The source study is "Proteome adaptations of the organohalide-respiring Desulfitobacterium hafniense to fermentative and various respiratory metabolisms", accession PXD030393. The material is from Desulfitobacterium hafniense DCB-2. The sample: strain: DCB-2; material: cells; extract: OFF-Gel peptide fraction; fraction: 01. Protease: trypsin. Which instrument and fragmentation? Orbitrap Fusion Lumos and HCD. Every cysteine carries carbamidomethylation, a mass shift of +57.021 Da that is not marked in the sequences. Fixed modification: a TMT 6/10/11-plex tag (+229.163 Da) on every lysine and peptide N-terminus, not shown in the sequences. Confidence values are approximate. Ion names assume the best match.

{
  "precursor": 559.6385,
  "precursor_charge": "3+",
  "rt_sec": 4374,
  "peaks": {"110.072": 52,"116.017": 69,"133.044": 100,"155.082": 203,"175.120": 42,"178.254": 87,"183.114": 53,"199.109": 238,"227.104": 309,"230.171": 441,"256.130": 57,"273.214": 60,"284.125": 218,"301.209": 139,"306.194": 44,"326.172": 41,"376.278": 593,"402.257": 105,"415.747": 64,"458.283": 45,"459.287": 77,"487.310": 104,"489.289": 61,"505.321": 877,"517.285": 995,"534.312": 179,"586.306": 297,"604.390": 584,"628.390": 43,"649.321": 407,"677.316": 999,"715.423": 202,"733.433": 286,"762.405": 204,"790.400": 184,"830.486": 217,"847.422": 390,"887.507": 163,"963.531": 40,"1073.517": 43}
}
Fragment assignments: {"677.316": "b4", "517.285": "b3", "505.321": "y2", "376.278": "y1", "604.390": "y3", "230.171": "intact tag", "649.321": "a4", "847.422": "b6", "227.104": "internal PE", "733.433": "y4", "199.109": "internal PE-CO", "284.125": "internal GPE", "830.486": "y5", "762.405": "a5", "155.082": "internal GP", "715.423": "y4-H2O", "790.400": "b5", "887.507": "y6", "301.209": "b1", "402.257": "b2", "487.310": "y2-H2O", "133.044": "imm. C(cam)", "415.747": "y5++", "489.289": "a3", "273.214": "a1", "1073.517": "b8", "326.172": "internal PEV"}
First choice: ATDCIGPEVEK (confidence 99%)
Bond coverage: 10 of 10 | Neutral mass: 1675.894 Da | Specificity: one end was not made by the enzyme | Stretches of unproven order: none